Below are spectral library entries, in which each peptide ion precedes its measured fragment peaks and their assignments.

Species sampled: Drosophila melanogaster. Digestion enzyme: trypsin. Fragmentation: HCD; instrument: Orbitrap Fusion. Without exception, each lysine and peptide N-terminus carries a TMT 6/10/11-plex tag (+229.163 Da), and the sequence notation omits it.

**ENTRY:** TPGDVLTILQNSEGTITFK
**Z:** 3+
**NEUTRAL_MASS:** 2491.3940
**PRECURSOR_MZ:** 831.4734
idx,m/z,Relative intensity (%),annotation
1,120.081,3,immonium F
2,176.160,2,
3,187.144,7,int(LT-CO)
4,188.159,2,
5,197.128,15,int(LT-H2O)
6,199.180,3,int(IL-CO)
7,202.082,7,int(NS)
8,215.139,8,int(LT)
9,217.082,3,int(SE)
10,225.098,3,
11,225.123,2,
12,226.082,5,
13,227.175,2,int(IL)
14,230.170,36,intact tag
15,242.150,12,int(LQ)
16,243.109,7,int(QN)
17,248.180,2,
18,270.108,6,int(PGD)
19,274.103,2,int(SEG)
20,287.191,4,
21,288.119,2,int(EGT)
22,295.103,3,
23,296.087,2,
24,296.196,4,
25,303.223,6,a1
26,312.130,4,int(QNS-H2O)
27,313.114,8,int(NSE-H2O)
28,314.098,2,
29,328.223,2,int(LTI)
30,330.140,3,int(QNS)
31,331.124,3,int(NSE)
32,331.217,26,b1
33,339.165,3,
34,343.253,3,
35,350.197,6,
36,355.070,2,
37,355.197,3,
38,356.192,3,int(LQN)
39,357.140,3,
40,369.176,3,int(PGDV)
41,376.275,59,y1
42,396.150,2,
43,406.739,7,
44,424.146,3,
45,442.156,2,
46,443.225,2,int(LQNS)
47,448.257,37,
48,457.263,21,
49,471.183,2,
50,482.260,2,int(PGDVL)
51,485.293,2,b3
52,490.801,4,
53,504.799,13,
54,523.343,51,y2
55,565.298,5,
56,580.365,3,
57,583.307,3,int(PGDVLT)
58,585.379,2,
59,599.317,2,
60,600.318,73,b4
61,606.380,3,y3-H2O
62,623.389,3,
63,624.391,100,y3
64,671.392,2,a5
65,678.382,4,
66,698.464,4,
67,699.387,81,b5
68,737.475,33,y4
69,759.445,3,
70,784.476,4,a6
71,812.471,44,b6
72,838.523,14,y5
73,869.491,10,
74,877.535,5,y6-H2O
75,879.473,2,
76,885.523,4,a7
77,894.501,2,
78,894.585,2,
79,895.507,64,b7-H2O
80,895.546,29,y6
81,913.519,61,b7
82,982.575,3,
83,998.607,5,a8
84,1006.575,3,y7-H2O
85,1007.579,4,y7-H2O iso1
86,1008.591,22,b8-H2O
87,1024.587,15,y7
88,1026.601,34,b8
89,1093.610,4,y8-H2O
90,1111.619,14,y8
91,1139.686,19,b9
92,1140.689,19,b9 iso1
93,1207.649,3,y9-H2O
94,1208.641,6,y9-NH3
95,1225.661,11,y9
96,1267.745,5,b10
97,1268.747,7,b10 iso1
98,1336.700,4,y10-NH3
99,1353.718,4,y10
100,1382.791,2,
Estimated confidence: 0.99